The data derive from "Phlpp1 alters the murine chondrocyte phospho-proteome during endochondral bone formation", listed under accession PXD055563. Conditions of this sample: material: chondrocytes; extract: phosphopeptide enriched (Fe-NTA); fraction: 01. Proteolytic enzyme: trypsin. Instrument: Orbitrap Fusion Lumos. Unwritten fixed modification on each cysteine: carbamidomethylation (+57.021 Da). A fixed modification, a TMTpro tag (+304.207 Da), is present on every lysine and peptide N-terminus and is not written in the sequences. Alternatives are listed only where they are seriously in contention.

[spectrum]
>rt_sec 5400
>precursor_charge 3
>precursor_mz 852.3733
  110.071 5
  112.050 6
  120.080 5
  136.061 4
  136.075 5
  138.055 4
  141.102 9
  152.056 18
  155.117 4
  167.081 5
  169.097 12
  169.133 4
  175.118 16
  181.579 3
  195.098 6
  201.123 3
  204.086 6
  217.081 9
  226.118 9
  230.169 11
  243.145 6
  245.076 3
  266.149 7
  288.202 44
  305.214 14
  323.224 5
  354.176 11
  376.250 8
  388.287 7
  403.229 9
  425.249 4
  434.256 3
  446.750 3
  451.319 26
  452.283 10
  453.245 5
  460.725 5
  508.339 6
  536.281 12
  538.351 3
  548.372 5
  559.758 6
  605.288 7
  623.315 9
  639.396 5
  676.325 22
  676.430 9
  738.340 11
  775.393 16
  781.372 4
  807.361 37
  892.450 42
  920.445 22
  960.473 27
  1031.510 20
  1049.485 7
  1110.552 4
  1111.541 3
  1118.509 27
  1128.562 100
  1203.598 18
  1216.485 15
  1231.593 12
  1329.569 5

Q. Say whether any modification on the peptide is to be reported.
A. Yes, it is modified: phosphorylation on S5 and phosphorylation on S8.

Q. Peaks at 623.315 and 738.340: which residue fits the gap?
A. The spacing of 115.025 matches aspartate (D), whose residue mass is 115.027.

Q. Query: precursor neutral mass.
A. Applying (m/z − 1.00728) × 3 yields 2554.098 Da.

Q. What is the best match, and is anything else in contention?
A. ACSDS[+79.9663]LES[+79.9663]IPAGQVASDDLR
Probability: 0.99

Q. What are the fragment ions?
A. 141.102 (internal PA-CO); 169.097 (internal PA); 175.118 (y1); 226.118 (internal PAG); 288.202 (y2); 305.214 (cleaved tag); 354.176 (internal PAGQ); 376.250 (b1); 403.229 (y3); 453.245 (internal PAGQV); 536.281 (b2); 605.288 (y5); 623.315 (b3); 676.325 (y6); 738.340 (b4); 775.393 (y7); 807.361 (b5-H3PO4); 920.445 (b6-H3PO4); 960.473 (y9); 1031.510 (y10); 1049.485 (b7-H3PO4); 1110.552 (y11-H2O); 1111.541 (y11-NH3); 1128.562 (y11); 1216.485 (b8-H3PO4); 1329.569 (b9-H3PO4)

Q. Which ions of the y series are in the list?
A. y1, y2, y3, y5, y6, y7, y9, y10 and y11.

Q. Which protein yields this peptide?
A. Nischarin (Nisch, Q80TM9), residues 541 to 560.

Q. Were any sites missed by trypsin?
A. None were missed.